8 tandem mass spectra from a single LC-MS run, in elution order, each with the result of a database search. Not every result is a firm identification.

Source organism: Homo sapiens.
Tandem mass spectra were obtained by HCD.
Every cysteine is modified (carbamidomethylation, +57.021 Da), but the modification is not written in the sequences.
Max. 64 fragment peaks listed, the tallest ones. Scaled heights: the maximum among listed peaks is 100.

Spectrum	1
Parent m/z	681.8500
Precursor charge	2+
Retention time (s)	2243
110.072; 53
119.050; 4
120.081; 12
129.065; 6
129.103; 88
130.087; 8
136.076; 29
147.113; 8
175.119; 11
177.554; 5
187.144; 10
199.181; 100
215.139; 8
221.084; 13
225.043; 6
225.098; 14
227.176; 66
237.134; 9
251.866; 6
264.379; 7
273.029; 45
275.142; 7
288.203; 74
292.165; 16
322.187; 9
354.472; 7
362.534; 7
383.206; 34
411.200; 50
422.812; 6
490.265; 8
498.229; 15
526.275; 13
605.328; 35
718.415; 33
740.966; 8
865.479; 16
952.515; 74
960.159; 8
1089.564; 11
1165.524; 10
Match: SSVHSFLSTELR
Reliability: high
Ion assignments: 288.203 (y2), 952.515 (y8), 110.072 (imm H), 411.200 (b4), 605.328 (y5), 383.206 (a4), 718.415 (y6), 865.479 (y7), 498.229 (b5), 225.098 (internal-HS), 120.081 (imm F), 175.119 (y1), 1089.564 (y9), 237.134 (internal-VH)

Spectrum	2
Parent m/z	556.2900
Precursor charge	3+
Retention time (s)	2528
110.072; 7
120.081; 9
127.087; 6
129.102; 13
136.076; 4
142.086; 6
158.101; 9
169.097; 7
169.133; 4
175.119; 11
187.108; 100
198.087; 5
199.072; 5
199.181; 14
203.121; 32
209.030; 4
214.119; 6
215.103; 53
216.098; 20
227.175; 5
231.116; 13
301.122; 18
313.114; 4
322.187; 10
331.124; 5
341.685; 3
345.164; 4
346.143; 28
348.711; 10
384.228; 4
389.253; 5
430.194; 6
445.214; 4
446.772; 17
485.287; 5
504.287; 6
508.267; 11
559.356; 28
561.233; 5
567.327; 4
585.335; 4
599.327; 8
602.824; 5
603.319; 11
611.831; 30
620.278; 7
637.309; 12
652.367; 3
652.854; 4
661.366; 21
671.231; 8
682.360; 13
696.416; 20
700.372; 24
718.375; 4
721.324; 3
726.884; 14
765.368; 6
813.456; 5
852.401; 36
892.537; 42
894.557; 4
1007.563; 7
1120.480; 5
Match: DVMVNTDPVHGLLTR
Reliability: very high
Ion assignments: 187.108 (a2), 215.103 (b2), 892.537 (y8), 203.121 (internal-VM-CO), 611.831 (y11++), 346.143 (b3), 559.356 (y5), 661.366 (y12++), 696.416 (y6), 216.098 (internal-NT), 446.772 (y8++), 199.181 (internal-LL-CO), 726.884 (y13++), 231.116 (internal-VM), 603.319 (y11-NH3++), 175.119 (y1), 348.711 (y6++), 110.072 (imm H), 1007.563 (y9), 504.287 (y9++), 430.194 (internal-VNTD), 214.119 (internal-VN), 198.087 (internal-NT-H2O), 389.253 (y3), 602.824 (y11-H2O++), 227.175 (internal-LL), 331.124 (internal-NTD), 652.854 (y12-NH3++), 313.114 (internal-NTD-H2O), 718.375 (y13-NH3++), 445.214 (b4)

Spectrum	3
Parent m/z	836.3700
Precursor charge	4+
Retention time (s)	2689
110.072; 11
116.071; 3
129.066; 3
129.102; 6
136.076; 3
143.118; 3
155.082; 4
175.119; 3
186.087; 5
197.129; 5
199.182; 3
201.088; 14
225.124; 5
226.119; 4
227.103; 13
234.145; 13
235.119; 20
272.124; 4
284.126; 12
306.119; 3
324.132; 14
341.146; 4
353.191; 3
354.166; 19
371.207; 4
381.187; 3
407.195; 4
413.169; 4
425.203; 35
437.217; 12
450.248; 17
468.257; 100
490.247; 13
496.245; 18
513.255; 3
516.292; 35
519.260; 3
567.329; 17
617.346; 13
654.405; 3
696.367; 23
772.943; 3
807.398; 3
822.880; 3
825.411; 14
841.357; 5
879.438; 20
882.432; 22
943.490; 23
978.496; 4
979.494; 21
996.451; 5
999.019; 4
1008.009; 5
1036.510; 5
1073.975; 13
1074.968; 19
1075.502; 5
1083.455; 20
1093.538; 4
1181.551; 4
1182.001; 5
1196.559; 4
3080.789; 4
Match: AHLTCEAGQGIPEGTCHAAQESGPGEEVPHSK at M+1
Reliability: very low
Runners-up: AHLTCEAGQGIPEGTCHAAQ[+0.9840]ESGPGEEVPHSK [very low]; AHLTCEAGQ[+0.9840]GIPEGTCHAAQESGPGEEVPHSK [very low]
Ion assignments (first sequence): 468.257 (y4), 696.367 (y6), 882.432 (y8), 979.494 (y9), 450.248 (y4-H2O), 567.329 (y5), 825.411 (y7), 490.247 (y9++), 234.145 (y2), 284.126 (internal-PEG), 110.072 (imm H), 129.102 (y1-H2O), 1036.510 (y10), 1182.001 (b23++), 413.169 (internal-PGEE), 226.119 (y4-NH3++), 371.207 (y3), 341.146 (internal-GPGE), 353.191 (y3-H2O), 807.398 (y7-H2O)

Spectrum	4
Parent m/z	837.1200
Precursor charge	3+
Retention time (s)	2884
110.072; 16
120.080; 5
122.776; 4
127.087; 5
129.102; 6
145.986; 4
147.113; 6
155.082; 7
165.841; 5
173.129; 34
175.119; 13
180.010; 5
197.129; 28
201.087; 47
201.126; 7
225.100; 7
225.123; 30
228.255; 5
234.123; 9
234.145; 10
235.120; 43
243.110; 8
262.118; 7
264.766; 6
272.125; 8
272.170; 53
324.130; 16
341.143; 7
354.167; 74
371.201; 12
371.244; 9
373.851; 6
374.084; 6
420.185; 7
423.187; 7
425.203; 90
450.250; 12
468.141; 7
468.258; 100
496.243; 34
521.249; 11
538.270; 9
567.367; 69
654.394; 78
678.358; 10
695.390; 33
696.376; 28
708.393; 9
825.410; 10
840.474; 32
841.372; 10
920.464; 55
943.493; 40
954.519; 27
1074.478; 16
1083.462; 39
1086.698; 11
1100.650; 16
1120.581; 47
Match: SLPDSGARPPAAPPLQNWSPVVPR
Reliability: high
Ion assignments: 654.394 (y6), 567.367 (y5), 272.170 (y2), 1120.581 (b12), 173.129 (a2), 695.390 (y12++), 840.474 (y7), 954.519 (y8), 175.119 (y1), 371.244 (y3), 201.126 (b2)

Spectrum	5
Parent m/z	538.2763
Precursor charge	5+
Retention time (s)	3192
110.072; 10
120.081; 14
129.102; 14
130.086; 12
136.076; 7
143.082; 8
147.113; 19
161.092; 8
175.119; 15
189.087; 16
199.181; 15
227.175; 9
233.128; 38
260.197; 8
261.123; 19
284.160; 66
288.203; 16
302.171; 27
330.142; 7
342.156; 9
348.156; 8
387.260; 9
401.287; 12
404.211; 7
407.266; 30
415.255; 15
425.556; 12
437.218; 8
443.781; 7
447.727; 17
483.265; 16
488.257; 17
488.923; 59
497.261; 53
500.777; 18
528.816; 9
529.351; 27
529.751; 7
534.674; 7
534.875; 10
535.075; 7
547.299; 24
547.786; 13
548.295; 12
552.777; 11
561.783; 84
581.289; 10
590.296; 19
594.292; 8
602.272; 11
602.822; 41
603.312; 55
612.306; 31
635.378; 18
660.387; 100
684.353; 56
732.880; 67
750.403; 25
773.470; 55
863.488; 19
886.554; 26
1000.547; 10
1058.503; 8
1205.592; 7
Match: PPKSHPYSVETPYGFHLDLDFLK
Reliability: very high
Ion assignments: 561.783 (b10++), 732.880 (y12++), 488.923 (y12+++), 684.353 (y11++), 497.261 (b9++), 602.822 (y10++), 233.128 (internal-PY-CO), 612.306 (b11++), 407.266 (y3), 750.403 (y6), 547.299 (b5), 261.123 (internal-PY), 863.488 (y7), 147.113 (y1), 500.777 (y8++), 635.378 (y5), 488.257 (b9-H2O++), 447.727 (b8++), 120.081 (imm F), 129.102 (y1-H2O), 130.086 (y1-NH3), 552.777 (b10-H2O++), 602.272 (internal-PYGFH), 110.072 (imm H), 534.875 (precursor-NH3^5), 1000.547 (y8), 342.156 (internal-GFH), 348.156 (internal-PYS), 260.197 (y2), 534.674 (precursor-H2O^5), 1205.592 (b11-H2O), 136.076 (imm Y), 404.211 (b7++), 330.142 (internal-PYS-H2O), 535.075 (precursor-NH3^5 iso1)
Another precursor seems to contribute: STLIMQLLR/2 at m/z 537.82, with 175.119 (y1), 189.087 (b2), 288.203 (y2), 302.171 (b3), 401.287 (y3), 415.255 (b4), 660.387 (y5), 773.470 (y6), 886.554 (y7)

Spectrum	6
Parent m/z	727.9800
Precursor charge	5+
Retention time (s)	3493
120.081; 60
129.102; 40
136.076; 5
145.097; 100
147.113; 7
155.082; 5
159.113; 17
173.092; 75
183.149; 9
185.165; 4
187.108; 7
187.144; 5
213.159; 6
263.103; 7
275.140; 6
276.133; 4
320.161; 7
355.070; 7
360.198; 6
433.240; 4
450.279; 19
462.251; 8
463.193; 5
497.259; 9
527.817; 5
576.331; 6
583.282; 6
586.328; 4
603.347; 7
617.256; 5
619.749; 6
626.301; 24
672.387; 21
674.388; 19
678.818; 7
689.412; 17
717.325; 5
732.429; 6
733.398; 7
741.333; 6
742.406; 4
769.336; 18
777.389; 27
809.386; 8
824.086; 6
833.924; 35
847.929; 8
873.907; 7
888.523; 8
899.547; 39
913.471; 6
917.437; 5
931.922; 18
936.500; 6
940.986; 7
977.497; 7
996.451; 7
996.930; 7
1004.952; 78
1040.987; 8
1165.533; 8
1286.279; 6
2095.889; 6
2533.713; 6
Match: KVPNHLPLPGPPFSFQNVLVVLEDKEDEHNAR
Reliability: high
Ion assignments: 120.081 (imm F), 899.547 (b8), 833.924 (y14++), 777.389 (y13++), 626.301 (y5), 672.387 (b6-NH3), 450.279 (b8++), 689.412 (b6), 497.259 (y4), 462.251 (internal-PNHL), 576.331 (b5), 360.198 (y3), 741.333 (y6), 586.328 (b16+++)
Another precursor seems to contribute: VSQMAQYFEPLTLAAVGAASK/3 at m/z 728.04, with 147.113 (y1), 187.108 (b2), 433.240 (y5), 603.347 (y7), 674.388 (y8), 888.523 (y10)

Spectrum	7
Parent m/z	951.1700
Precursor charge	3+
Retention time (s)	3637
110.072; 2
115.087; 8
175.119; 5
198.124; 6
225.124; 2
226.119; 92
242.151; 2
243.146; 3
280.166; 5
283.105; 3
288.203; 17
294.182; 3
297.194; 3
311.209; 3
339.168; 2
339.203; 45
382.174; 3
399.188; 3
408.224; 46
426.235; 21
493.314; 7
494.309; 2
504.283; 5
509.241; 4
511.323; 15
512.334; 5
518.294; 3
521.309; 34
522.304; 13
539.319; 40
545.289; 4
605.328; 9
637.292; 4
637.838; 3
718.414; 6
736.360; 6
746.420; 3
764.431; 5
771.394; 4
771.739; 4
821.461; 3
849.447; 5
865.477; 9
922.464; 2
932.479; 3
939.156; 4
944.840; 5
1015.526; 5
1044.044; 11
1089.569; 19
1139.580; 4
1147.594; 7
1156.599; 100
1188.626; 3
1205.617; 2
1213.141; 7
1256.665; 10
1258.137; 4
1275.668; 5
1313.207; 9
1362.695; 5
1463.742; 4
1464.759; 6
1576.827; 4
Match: PQLSLPQGPEQVLTSSVHSFLSTELR at M+1
Reliability: high
Ion assignments: 1156.599 (y21++), 226.119 (b2), 408.224 (b4-H2O), 339.203 (b3), 539.319 (b5), 521.309 (b5-H2O), 426.235 (b4), 1089.569 (y9), 288.203 (y2), 511.323 (a5), 1044.044 (y19++), 1256.665 (y23++), 605.328 (y5), 865.477 (y7), 1313.207 (y24++), 1213.141 (y22++), 1147.594 (y21-H2O++), 718.414 (y6), 198.124 (a2), 944.840 (precursor-H2O+++), 1362.695 (y12), 1275.668 (y11), 764.431 (b7), 175.119 (y1), 1015.526 (y18++), 1463.742 (y13), 545.289 (y9++), 637.292 (internal-PQGPEQ), 1576.827 (y14), 518.294 (y4), 311.209 (a3), 746.420 (b7-H2O), 110.072 (imm H), 242.151 (internal-QL)

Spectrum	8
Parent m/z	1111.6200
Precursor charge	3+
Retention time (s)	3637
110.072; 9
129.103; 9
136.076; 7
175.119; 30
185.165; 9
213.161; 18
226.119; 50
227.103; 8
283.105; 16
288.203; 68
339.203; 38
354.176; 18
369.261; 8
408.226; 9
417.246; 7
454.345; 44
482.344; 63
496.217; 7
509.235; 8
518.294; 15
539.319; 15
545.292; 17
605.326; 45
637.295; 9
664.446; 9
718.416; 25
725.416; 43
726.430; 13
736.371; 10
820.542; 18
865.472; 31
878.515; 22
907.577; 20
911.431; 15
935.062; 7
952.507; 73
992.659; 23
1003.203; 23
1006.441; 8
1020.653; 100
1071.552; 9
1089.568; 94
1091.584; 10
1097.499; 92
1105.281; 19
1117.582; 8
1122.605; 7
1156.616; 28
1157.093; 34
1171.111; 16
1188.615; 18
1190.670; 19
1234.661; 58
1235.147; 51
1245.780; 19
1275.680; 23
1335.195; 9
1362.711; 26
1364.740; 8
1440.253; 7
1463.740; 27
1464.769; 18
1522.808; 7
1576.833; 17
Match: RVLLPQLSLPQGPEQVLTSSVHSFLSTELR at M+1
Reliability: high
Ion assignments: 1020.653 (b9), 1089.568 (y9), 952.507 (y8), 288.203 (y2), 482.344 (b4), 226.119 (internal-PQ), 605.326 (y5), 339.203 (internal-LPQ), 865.472 (y7), 175.119 (y1), 1156.616 (y21++), 1463.740 (y13), 1362.711 (y12), 718.416 (y6), 992.659 (a9), 1275.680 (y11), 878.515 (b16++), 907.577 (b8), 1245.780 (b11), 1105.281 (precursor-H2O+++), 1190.670 (b22++), 1188.615 (y10), 213.161 (internal-VL), 820.542 (b7), 1576.833 (y14), 545.292 (y9++), 539.319 (internal-PQLSL), 518.294 (y4), 110.072 (imm H), 637.295 (internal-PQGPEQ), 185.165 (internal-VL-CO), 1071.552 (y9-H2O), 227.103 (internal-PE), 509.235 (internal-PQGPE), 369.261 (b3), 417.246 (y3), 935.062 (b17++), 1522.808 (b28++)